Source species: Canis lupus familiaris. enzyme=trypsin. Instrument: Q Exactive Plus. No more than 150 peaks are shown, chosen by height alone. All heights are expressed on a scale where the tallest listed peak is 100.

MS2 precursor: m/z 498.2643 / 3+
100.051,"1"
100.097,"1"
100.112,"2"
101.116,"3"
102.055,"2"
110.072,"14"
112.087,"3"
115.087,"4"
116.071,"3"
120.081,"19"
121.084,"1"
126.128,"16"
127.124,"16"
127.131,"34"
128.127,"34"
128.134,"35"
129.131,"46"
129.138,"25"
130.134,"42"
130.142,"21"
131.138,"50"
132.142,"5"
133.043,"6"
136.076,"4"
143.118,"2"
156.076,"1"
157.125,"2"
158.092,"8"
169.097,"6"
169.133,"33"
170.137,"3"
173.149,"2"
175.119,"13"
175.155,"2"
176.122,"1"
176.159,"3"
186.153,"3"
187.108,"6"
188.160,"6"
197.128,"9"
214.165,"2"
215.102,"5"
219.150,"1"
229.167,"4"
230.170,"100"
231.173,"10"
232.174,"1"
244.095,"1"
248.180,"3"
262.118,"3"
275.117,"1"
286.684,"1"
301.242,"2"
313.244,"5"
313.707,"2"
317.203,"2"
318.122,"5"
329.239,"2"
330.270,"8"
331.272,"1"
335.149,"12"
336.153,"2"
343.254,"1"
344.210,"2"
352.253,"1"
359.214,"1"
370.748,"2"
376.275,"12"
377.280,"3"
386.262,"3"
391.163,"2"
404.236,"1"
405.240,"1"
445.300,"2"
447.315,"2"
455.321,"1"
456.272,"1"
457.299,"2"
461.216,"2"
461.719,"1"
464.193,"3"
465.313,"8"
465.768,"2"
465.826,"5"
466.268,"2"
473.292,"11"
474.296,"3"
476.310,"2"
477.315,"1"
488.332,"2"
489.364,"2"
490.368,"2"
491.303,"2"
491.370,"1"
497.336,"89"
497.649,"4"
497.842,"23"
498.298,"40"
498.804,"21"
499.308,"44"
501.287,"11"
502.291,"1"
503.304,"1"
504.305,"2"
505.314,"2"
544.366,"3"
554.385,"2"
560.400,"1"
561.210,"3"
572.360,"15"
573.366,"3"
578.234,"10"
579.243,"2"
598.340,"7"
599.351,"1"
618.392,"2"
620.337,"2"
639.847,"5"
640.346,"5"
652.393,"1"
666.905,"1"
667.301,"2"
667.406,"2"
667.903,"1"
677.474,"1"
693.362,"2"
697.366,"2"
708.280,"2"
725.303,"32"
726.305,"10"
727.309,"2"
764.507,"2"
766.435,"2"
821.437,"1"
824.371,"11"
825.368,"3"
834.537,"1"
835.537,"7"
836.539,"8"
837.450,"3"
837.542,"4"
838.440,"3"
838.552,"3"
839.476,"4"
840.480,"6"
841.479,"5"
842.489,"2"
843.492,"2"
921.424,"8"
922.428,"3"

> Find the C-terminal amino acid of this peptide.
It is arginine (R).

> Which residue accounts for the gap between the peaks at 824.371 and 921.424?
The observed gap, 97.053, agrees with the residue mass of proline (P), 97.053.

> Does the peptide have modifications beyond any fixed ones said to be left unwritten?
Yes, it is modified: a TMT 6/10/11-plex tag on K3 and carbamidomethylation on C9.

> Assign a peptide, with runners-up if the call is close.
VDK[TMT6plex]PVFNEC[Carbamidomethyl]R
How sure: confident, 99%

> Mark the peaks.
175.119 y1, 335.149 y2, 464.193 y3, 578.234 y4, 725.303 y5, 824.371 y6, 921.424 y7, 461.216 y7++, 639.847 y8++, 215.102 b2, 572.360 b3, 286.684 b3++, 158.092 y1-NH3, 318.122 y2-NH3, 561.210 y4-NH3, 708.280 y5-NH3, 187.108 a2, 544.366 a3, 391.163 FNE internal, 554.385 K[TMT6plex]PV internal, 102.055 Imm-E, 112.087 Imm-R-NH3, 120.081 Imm-F, 133.043 Imm-C(cam), 230.170 cleaved tag, 126.128 tag reporter, 127.124 tag reporter, 127.131 tag reporter, 128.127 tag reporter, 128.134 tag reporter, 129.131 tag reporter, 129.138 tag reporter, 130.134 tag reporter, 130.142 tag reporter, 131.138 tag reporter, 121.084 Imm-F 13C, 132.142 tag reporter 13C, 176.122 y1 13C, 231.173 cleaved tag 13C, 232.174 cleaved tag 13C2, 336.153 y2 13C, 461.719 y7++ 13C, 573.366 b3 13C, 579.243 y4 13C, 640.346 y8++ 13C, 726.305 y5 13C, 727.309 y5 13C2, 825.368 y6 13C, 922.428 y7 13C

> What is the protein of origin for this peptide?
Ig-like domain-containing protein (A0A8I3RZS1), residues 231 to 240 (other genes whose proteins hold it: 2).

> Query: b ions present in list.
b2 and b3.

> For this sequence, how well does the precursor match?
The calculated m/z equals 498.2642; accordingly, the error equals +0.3 ppm.